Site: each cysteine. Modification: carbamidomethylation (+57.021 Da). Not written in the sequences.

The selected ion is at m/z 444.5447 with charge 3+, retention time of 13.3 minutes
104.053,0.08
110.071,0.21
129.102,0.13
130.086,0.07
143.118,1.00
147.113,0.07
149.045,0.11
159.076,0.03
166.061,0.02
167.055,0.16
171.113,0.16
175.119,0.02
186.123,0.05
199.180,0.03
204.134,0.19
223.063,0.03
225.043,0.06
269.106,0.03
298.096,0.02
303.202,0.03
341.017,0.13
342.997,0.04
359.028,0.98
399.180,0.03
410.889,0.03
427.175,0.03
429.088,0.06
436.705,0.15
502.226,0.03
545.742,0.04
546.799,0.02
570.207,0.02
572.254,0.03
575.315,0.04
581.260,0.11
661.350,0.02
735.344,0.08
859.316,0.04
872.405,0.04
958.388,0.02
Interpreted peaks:
mz,ion
104.053,imm(M)
110.071,imm(H)
129.102,y1-18
130.086,y1-17
143.118,a2
147.113,y1
159.076,int. AS
171.113,b2
186.123,y2-18
204.134,y2
269.106,int. MH
298.096,int. HC
303.202,y3
427.175,int. ASMH
436.705,y8^2
502.226,y9^2
545.742,y10^2
572.254,y11-18^2
575.315,y6
581.260,y11^2
735.344,y7
872.405,y8
Assignment: GIASMHCSANVGK (prob. 99%)
Monoisotopic mass: 1330.6122 Da
Matched intensity: 59%
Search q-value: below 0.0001
From protein: Phosphoenolpyruvate carboxykinase (ATP) (pckA, B6EGP7)
Species: Aliivibrio salmonicida
Residues the ladder does not order: G1-I2, S8-N10

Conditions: This one is from Aliivibrio salmonicida LFI1238. Sample details: strain: LFI1238; medium: minimal medium with 1% beta-chitin as sole carbon source; time: mid-exponential phase. The digest was prepared with trypsin. Recorded with HCD fragmentation (instrument: Q Exactive).